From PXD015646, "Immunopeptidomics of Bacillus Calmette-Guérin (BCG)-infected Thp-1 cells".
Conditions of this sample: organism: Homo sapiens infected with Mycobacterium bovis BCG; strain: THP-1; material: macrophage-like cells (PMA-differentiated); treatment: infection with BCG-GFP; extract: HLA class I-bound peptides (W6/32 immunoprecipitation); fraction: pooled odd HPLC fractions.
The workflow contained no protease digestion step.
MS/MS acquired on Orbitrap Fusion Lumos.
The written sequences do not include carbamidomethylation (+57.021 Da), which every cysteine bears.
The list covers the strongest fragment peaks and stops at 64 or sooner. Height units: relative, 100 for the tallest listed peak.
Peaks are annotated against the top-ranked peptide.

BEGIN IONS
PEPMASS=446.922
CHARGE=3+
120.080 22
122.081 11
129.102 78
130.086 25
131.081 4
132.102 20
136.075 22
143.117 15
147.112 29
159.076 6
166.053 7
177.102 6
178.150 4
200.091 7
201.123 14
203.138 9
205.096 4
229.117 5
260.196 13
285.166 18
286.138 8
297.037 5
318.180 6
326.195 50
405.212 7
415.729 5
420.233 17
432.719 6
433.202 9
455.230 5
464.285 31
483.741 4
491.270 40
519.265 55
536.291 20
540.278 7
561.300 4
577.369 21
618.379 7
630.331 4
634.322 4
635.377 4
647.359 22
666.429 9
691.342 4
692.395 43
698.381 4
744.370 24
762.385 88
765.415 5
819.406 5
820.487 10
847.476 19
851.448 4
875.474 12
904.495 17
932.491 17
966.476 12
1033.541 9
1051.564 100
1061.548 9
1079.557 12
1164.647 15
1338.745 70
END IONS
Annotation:
- 147.112: y1
- 260.196: y2
- 464.285: y4
- 577.369: y5
- 692.395: y6
- 820.487: y7
- 285.166: b2
- 519.265: b4
- 647.359: b5
- 762.385: b6
- 875.474: b7
- 932.491: b8
- 1079.557: b9
- 540.278: b9^2
- 129.102: y1-H2O
- 130.086: y1-NH3
- 630.331: b5-NH3
- 744.370: b6-H2O
- 1061.548: b9-H2O
- 420.233: a3
- 491.270: a4
- 847.476: a7
- 904.495: a8
- 1051.564: a9
- 1338.745: precursor
- 177.102: internal GF-CO
- 201.123: internal DI-CO
- 205.096: internal GF
- 229.117: internal DI
- 286.138: internal DIG
- 318.180: internal IGF
- 120.080: imm F
- 136.075: imm Y
Suggested sequence: RQYAKDIGFIK - confident, 99%
PTMs: none; Chemical formula: C62H99N17O16; Calculated mass: 1337.7456 Da; Matched intensity: 76%; From protein: Small ribosomal subunit protein uS14 (RPS29, P62273); Protein positions: 44-54; Precursor neutral mass: 1337.744 Da; Residues the ladder does not order: R1-Q2, Y3-A4